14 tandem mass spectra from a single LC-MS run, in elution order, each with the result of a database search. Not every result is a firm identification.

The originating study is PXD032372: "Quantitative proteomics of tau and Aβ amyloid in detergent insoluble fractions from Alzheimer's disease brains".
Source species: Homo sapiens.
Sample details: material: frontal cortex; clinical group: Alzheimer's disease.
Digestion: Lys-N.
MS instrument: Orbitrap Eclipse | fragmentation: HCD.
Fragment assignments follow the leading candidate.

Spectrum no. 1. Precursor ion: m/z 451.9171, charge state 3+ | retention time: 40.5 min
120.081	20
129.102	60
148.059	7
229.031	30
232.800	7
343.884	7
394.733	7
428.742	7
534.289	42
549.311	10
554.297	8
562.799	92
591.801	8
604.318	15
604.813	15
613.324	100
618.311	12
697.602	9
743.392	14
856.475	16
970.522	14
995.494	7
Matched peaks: 549.31: y5 | 743.39: y6 | 856.48: y7 | 428.74: y7++ | 970.52: y8 | 534.29: y9++ | 562.80: y10++ | 613.32: y11++ | 604.32: y11-H2O++ | 604.81: y11-NH3++ | 120.08: immonium F
Proposed peptide: KTGPNLH(cam)GLFGR
Posterior probability: 70%

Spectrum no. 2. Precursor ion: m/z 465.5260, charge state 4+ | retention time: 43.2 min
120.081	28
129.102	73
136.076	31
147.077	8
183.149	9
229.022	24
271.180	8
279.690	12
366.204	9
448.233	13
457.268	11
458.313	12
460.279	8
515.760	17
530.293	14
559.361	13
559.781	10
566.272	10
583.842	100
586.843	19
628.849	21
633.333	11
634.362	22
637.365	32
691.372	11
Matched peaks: 458.31: y4 | 559.36: y5 | 637.37: y11++ | 530.29: b9++ | 586.84: b10++ | 271.18: y2-NH3 | 628.85: y11-NH3++ | 457.27: b8-NH3++
Proposed peptide: KRSTITSREIQTAVRL
Posterior probability: 90%

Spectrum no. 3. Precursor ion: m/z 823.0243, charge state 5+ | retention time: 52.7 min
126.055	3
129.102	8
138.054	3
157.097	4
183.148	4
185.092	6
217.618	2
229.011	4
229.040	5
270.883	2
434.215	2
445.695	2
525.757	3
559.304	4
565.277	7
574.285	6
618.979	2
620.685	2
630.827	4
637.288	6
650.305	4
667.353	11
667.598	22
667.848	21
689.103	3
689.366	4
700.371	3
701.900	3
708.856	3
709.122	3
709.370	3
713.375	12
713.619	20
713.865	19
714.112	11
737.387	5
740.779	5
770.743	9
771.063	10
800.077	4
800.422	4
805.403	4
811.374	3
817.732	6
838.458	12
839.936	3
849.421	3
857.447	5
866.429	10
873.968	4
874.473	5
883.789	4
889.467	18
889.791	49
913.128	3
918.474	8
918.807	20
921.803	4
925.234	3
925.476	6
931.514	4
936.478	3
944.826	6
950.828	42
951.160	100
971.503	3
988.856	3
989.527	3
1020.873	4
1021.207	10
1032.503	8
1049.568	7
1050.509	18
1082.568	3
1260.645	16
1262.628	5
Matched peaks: 838.46: y16++ | 559.30: y16+++ | 873.97: y17++ | 620.69: y18+++ | 1049.57: y20++ | 770.74: y22+++ | 889.47: y26+++ | 918.47: y27+++ | 950.83: y28+++ | 1020.87: y30+++ | 737.39: b7 | 866.43: b8 | 1050.51: b10 | 525.76: b10++ | 574.29: b11++ | 1260.65: b12 | 630.83: b12++ | 857.45: b17++ | 701.90: y13-H2O++ | 1032.50: b10-H2O | 565.28: b11-H2O++ | 713.87: b14-H2O++ | 637.29: int PSPPEE | 874.47: y17++ M+1 | 918.81: y27+++ M+1 | 951.16: y28+++ M+1 | 1021.21: y30+++ M+1
Proposed peptide: KTPSPPEEPSPLPSPTASPN(deam)HTLAPASPAPARPRSPSQTR picked at isotope +1
Posterior probability: 80%
Also possible: KTPSPPEEPSPLPSPTASPNHTLAPASPAPARPRSPSQTR picked at isotope +2 [10%]
Deamidation and a 13C precursor both add about 1 Da.

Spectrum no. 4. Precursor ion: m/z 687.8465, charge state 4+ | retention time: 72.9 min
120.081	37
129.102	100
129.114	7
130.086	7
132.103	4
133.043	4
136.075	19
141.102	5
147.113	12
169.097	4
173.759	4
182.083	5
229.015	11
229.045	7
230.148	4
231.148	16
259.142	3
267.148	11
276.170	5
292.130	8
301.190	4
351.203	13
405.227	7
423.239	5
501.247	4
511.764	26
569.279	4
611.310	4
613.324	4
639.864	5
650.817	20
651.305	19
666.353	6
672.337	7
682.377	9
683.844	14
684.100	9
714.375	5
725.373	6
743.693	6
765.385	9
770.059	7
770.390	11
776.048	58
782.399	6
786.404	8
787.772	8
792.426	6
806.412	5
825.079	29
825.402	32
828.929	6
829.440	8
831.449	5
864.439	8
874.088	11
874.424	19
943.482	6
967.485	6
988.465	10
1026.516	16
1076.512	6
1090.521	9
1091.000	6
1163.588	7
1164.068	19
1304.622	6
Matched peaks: 147.11: y1 | 351.20: y3 | 511.76: y9++ | 569.28: y10++ | 650.82: y11++ | 743.69: y20+++ | 1163.59: y21++ | 776.05: y21+++ | 825.08: y22+++ | 874.09: y23+++ | 276.17: b2 | 423.24: b3 | 864.44: b8 | 806.41: b14++ | 129.10: y1-H2O | 130.09: y1-NH3 | 259.14: b2-NH3 | 405.23: b3-H2O | 1076.51: b19-H2O++ | 120.08: immonium F | 129.11: immonium R | 136.08: immonium Y | 874.42: y23+++ M+1
Proposed peptide: KFFPASADRTVIDYN(deam)GERTLDGFK
Posterior probability: 85%

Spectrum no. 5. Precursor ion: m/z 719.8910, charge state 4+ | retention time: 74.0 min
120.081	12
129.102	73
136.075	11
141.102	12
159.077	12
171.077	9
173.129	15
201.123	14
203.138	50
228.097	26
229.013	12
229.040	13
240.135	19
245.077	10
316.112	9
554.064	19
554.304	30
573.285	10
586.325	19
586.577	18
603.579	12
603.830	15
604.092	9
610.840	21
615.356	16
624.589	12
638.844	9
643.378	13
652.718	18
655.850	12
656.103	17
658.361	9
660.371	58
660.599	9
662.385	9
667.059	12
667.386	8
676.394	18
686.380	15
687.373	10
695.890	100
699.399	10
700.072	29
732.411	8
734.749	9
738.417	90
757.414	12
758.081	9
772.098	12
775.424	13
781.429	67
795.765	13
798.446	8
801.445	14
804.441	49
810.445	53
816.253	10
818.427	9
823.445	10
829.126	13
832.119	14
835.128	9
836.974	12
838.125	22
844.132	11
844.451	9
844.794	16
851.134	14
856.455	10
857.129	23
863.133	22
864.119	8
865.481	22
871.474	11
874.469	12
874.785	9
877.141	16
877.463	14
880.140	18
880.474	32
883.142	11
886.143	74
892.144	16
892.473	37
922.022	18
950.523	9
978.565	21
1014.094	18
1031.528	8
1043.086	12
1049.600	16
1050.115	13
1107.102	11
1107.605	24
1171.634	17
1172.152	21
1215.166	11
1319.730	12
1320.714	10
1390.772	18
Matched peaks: 203.14: y2 | 573.29: b5 | 686.38: b6 | 757.41: b7 | 1107.61: b9 | 554.30: b9++ | 610.84: b10++ | 1319.73: b11 | 660.37: b11++ | 1390.77: b12 | 695.89: b12++ | 836.97: b15++ | 865.48: b16++ | 922.02: b17++ | 978.57: b18++ | 652.72: b18+++ | 1014.09: b19++ | 676.39: b19+++ | 1049.60: b20++ | 700.07: b20+++ | 1107.10: b21++ | 738.42: b21+++ | 1171.63: b22++ | 781.43: b22+++ | 1215.17: b23++ | 810.45: b23+++ | 844.13: b24+++ | 863.13: b25+++ | 892.14: b26+++ | 240.14: b2-H2O | 687.37: b12-NH3++ | 159.08: int TG | 173.13: int LS-CO | 201.12: int LS | 245.08: int DE | 316.11: int ADE | 892.47: b26+++ M+1
Proposed peptide: KELSDIAH(cam)RIVAPGKGILAADESTGSIA
Posterior probability: 70%

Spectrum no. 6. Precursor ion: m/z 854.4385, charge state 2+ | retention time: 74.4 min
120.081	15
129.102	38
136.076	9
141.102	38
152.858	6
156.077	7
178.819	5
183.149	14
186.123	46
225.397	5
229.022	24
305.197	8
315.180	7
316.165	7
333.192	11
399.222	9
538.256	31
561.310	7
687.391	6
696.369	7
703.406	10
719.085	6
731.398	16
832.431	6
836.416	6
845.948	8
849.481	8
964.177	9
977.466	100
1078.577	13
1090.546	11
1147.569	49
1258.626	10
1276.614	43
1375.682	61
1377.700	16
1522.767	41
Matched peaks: 538.26: y4 | 977.47: y8 | 1090.55: y9 | 1147.57: y10 | 1276.61: y11 | 1375.68: y12 | 1522.77: y13 | 186.12: b1 | 333.19: b2 | 731.40: b6 | 315.18: b2-H2O | 316.17: b2-NH3 | 305.20: a2 | 399.22: int VEGL | 120.08: immonium F
Proposed peptide: (cam)-KFVEGLPINDFSRE
Posterior probability: 70%
Also possible: K(cam)FVEGLPINDFSRE [15%]
The peaks do not settle the modification site.

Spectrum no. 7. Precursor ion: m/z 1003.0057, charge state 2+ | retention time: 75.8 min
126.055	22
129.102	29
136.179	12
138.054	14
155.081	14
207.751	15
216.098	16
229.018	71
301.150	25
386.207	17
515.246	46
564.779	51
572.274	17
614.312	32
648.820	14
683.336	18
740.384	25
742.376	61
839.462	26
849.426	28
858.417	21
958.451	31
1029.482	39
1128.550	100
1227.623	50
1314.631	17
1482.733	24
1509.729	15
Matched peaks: 386.21: b3 | 572.27: b5 | 742.38: b7 | 958.45: b9 | 1029.48: b10 | 515.25: b10++ | 1128.55: b11 | 564.78: b11++ | 1227.62: b12 | 614.31: b12++ | 1314.63: b13 | 858.42: b17++ | 648.82: b13-H2O++ | 1482.73: b15-H2O | 849.43: b17-H2O++ | 216.10: int NT | 301.15: int SVN
Proposed peptide: KEQAN(deam)AVSEAVVSSVNTVAT
Posterior probability: 80%
Also possible: KEQ(deam)ANAVSEAVVSSVNTVAT [5%]
The peaks do not settle the modification site.

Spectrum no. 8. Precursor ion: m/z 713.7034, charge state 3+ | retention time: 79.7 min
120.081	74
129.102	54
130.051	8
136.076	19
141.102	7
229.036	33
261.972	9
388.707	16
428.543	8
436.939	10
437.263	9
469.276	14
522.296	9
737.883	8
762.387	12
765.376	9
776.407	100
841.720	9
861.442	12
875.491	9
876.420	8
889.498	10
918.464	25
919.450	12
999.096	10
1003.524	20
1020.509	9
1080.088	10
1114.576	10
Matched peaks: 776.41: y6 | 388.71: y6++ | 889.50: y7 | 1003.52: y8 | 762.39: b6 | 861.44: b7 | 918.46: b8 | 120.08: immonium F | 136.08: immonium Y
Proposed peptide: KNLE(cam)GYVGFANLPNQVYR
Posterior probability: 30%

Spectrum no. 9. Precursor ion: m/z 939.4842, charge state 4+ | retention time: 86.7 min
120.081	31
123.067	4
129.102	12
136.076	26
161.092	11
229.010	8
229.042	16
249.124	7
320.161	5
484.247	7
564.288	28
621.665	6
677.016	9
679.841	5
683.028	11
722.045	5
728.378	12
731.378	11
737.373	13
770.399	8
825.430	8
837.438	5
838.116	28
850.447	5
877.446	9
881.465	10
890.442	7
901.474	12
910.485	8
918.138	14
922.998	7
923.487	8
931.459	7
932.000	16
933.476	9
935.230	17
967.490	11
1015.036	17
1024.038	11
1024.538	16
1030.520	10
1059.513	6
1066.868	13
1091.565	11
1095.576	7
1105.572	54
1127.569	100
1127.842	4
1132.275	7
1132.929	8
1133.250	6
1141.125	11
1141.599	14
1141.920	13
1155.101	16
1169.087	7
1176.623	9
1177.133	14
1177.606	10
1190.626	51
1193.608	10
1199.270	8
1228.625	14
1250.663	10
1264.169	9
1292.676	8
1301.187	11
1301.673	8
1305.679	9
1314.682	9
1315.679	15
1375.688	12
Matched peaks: 161.09: y2 | 901.47: y9 | 1030.52: y10 | 1127.57: y11 | 564.29: y11++ | 1228.63: y12 | 1375.69: y13 | 881.47: b16++ | 932.00: b17++ | 621.67: b17+++ | 1024.04: b19++ | 683.03: b19+++ | 1105.57: b20++ | 737.37: b20+++ | 1155.10: b21++ | 770.40: b21+++ | 1190.63: b22++ | 1264.17: b23++ | 1314.68: b24++ | 1141.60: b31+++ | 679.84: y13-NH3++ | 923.00: b17-H2O++ | 923.49: b17-NH3++ | 1015.04: b19-H2O++ | 1305.68: b24-H2O++ | 935.23: prec-NH3++++ | 249.12: int FT | 320.16: int AFT | 120.08: immonium F | 136.08: immonium Y | 1024.54: b19++ M+1
Proposed peptide: KNGRVEIIAN(-nh3)DQGNRITPSYVAFTPEGERLIGDAA
Posterior probability: 10%
Also possible: KN(-nh3)GRVEIIANDQGNRITPSYVAFTPEGERLIGDAA [10%]; KNGRVEIIANDQGN(-nh3)RITPSYVAFTPEGERLIGDAA [5%]
The peaks do not settle the modification site.

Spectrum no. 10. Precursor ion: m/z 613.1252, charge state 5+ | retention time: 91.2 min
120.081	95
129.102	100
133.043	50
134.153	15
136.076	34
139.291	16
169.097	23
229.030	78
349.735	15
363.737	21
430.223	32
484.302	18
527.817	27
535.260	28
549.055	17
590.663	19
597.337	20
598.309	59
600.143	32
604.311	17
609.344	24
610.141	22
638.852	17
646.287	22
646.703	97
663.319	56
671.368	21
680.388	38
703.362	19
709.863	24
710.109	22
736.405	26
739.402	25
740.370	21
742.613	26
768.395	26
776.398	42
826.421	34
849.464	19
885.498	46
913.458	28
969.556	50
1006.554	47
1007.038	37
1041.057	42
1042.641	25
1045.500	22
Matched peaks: 535.26: y4 | 663.32: y5 | 776.40: y6 | 363.74: b6++ | 484.30: b8++ | 527.82: b9++ | 885.50: b15++ | 590.66: b15+++ | 1006.55: b17++ | 671.37: b17+++ | 129.10: y1-H2O | 646.29: y5-NH3 | 120.08: immonium F | 133.04: immonium C(cam)
Proposed peptide: KRVTQILQSPAFREDLEC(cam)LIQEQMK picked at isotope +1
Posterior probability: 90%

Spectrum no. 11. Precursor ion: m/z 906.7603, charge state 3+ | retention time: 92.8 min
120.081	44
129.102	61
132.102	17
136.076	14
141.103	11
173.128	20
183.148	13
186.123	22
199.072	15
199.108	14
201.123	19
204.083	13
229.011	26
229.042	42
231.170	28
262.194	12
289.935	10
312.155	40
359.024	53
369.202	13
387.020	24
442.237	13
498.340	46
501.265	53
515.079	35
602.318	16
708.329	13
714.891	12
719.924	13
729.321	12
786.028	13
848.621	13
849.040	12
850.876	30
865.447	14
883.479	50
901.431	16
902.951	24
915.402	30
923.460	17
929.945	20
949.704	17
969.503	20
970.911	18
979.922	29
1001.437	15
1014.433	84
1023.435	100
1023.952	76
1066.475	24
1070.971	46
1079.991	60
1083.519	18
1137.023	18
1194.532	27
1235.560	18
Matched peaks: 132.10: y1 | 231.17: y2 | 186.12: b1 | 498.34: b4 | 883.48: b8 | 442.24: b8++ | 850.88: b15++ | 915.40: b16++ | 979.92: b17++ | 1023.44: b18++ | 1079.99: b19++ | 923.46: b9-NH3 | 970.91: b17-H2O++ | 1014.43: b18-H2O++ | 1070.97: b19-H2O++ | 1235.56: b22-H2O++
Proposed peptide: (cam)-KKAIPAGC(cam)GDEEEEEEESILDTVL
Posterior probability: 25%
Also possible: KK(cam)AIPAGC(cam)GDEEEEEEESILDTVL [5%]
The peaks do not settle the modification site.

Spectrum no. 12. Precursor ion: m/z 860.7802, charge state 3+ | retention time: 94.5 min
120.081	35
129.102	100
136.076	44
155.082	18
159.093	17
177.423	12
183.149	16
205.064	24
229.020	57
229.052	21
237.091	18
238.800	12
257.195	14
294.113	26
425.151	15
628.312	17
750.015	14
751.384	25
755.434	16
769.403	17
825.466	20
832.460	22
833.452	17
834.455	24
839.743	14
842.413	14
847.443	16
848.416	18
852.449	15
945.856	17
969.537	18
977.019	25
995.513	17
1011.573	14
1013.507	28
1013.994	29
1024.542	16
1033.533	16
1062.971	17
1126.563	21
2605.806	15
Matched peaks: 237.09: y2 | 294.11: y3 | 1011.57: b11 | 755.43: b16++ | 834.46: b18++ | 977.02: b21++ | 825.47: b18-H2O++ | 1024.54: b22-H2O++ | 136.08: immonium Y
Proposed peptide: KEGGLLTLAGAKAALDGTPGMIGYGM(ox)A picked at isotope +1
Posterior probability: 60%

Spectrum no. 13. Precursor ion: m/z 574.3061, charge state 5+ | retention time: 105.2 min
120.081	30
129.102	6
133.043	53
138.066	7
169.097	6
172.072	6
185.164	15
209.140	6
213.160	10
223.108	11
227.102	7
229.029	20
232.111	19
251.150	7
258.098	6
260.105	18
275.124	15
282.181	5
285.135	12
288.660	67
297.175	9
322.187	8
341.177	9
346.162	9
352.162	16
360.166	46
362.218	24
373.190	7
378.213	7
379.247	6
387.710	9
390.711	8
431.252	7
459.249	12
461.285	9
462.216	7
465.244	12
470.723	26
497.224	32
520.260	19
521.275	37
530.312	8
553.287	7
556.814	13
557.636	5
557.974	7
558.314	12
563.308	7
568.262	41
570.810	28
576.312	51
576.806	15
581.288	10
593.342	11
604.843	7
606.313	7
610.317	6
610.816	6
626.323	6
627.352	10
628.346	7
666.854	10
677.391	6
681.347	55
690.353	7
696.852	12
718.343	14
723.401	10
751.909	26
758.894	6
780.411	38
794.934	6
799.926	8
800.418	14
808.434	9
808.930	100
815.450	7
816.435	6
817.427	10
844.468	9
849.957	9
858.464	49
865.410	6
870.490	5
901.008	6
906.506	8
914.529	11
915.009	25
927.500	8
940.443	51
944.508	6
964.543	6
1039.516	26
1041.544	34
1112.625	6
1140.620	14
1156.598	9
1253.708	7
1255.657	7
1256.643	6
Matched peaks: 223.11: y2 | 360.17: y3 | 497.22: y4 | 568.26: y5 | 681.35: y6 | 341.18: y6++ | 780.41: y7 | 390.71: y7++ | 940.44: y8 | 470.72: y8++ | 1039.52: y9 | 520.26: y9++ | 576.81: y10++ | 379.25: b3 | 593.34: b5 | 297.18: b5++ | 610.32: b10++ | 666.85: b11++ | 723.40: b12++ | 751.91: b13++ | 808.93: b14++ | 858.46: b15++ | 915.01: b16++ | 964.54: b17++ | 816.44: y15-NH3++ | 362.22: b3-NH3 | 461.29: b4-NH3 | 576.31: b5-NH3 | 288.66: b5-NH3++ | 799.93: b14-H2O++ | 800.42: b14-NH3++ | 849.96: b15-NH3++ | 906.51: b16-NH3++ | 172.07: int GN | 185.16: int VL-CO | 213.16: int VL | 227.10: int PE | 232.11: int VC(cam)-CO | 251.15: int LH | 260.11: int VC(cam) | 275.12: int HH | 285.14: int HF | 322.19: int LAH | 346.16: int AHH | 352.16: int HVD | 373.19: int LVC(cam) | 459.25: int LAHH | 465.24: int LHVD | 120.08: immonium F | 133.04: immonium C(cam) | 610.82: b10++ M+1
Proposed peptide: KLHVDPEN(-nh3)FRLLGNVLVC(cam)VLAHHFG
Posterior probability: 40%

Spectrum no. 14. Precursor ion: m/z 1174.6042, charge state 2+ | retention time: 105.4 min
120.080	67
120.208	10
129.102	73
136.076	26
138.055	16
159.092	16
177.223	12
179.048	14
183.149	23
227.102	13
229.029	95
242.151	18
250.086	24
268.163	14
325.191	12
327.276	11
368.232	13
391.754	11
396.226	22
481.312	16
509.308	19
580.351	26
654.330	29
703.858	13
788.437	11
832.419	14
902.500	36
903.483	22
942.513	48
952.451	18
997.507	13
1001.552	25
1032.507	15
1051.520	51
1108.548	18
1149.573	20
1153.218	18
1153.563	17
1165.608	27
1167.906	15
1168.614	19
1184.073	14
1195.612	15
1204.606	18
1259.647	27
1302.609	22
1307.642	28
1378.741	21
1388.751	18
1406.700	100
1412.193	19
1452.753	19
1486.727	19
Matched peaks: 179.05: y1 | 250.09: y2 | 942.51: y10 | 952.45: b9 | 1051.52: b10 | 1108.55: b11 | 1307.64: b13 | 654.33: b13++ | 1406.70: b14 | 703.86: b14++ | 1486.73: b15-NH3 | 1165.61: prec-H2O++ | 242.15: int LGA | 268.16: int PLG | 396.23: int AQVP | 509.31: int PLGAGI | 120.08: immonium F | 136.08: immonium Y
Proposed peptide: KNFYGGN(deam)GIVGAQVPLGAGIALAC(cam)
Posterior probability: 70%
Also possible: KN(deam)FYGGNGIVGAQVPLGAGIALAC(cam) [20%]
The peaks do not settle the modification site.